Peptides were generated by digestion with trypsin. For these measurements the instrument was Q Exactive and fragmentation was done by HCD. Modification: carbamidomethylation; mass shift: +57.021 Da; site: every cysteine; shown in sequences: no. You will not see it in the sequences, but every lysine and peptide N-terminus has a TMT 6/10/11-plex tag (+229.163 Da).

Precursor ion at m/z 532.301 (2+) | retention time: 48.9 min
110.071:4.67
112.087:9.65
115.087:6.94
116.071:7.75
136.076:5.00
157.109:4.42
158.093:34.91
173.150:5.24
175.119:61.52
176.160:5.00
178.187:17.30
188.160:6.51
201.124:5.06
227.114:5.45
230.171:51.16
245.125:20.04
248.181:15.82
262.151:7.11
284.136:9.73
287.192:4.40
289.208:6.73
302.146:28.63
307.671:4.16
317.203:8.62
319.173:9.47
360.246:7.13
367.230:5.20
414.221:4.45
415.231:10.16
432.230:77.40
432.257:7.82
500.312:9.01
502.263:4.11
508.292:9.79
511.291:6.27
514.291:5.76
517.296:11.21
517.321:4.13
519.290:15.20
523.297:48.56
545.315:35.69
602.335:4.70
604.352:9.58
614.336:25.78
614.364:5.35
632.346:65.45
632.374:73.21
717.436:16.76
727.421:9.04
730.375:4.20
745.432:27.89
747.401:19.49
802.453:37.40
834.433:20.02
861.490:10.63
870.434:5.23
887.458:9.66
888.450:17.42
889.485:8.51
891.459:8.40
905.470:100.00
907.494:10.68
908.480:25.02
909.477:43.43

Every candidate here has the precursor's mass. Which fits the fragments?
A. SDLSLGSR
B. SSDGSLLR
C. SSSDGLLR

Choice A (SDLSLGSR). The counts of b and y ions that match are 14 for A, 4 for B and 4 for C.

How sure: confident, 99%
Assignments: R-NH3 immonium (112.087), y1-H2O (157.109), y1-NH3 (158.093), y1 (175.119), LS internal (201.124), whole tag (230.171), y2-NH3 (245.125), y2 (262.151), a1 (289.208), y3-NH3 (302.146), b1 (317.203), y3 (319.173), b2-H2O (414.221), y4-NH3 (415.231), b2 (432.230), y4 (432.257), y5-NH3 (502.263), a3 (517.321), y5 (519.290), p-H2O^2 (523.297), b3 (545.315), a4 (604.352), b4-H2O (614.336), y6-H2O (614.364), b4 (632.346), y6 (632.374), a5 (717.436), b5-H2O (727.421), y7-NH3 (730.375), b5 (745.432), y7 (747.401), b6 (802.453), a7 (861.490), b7 (889.485)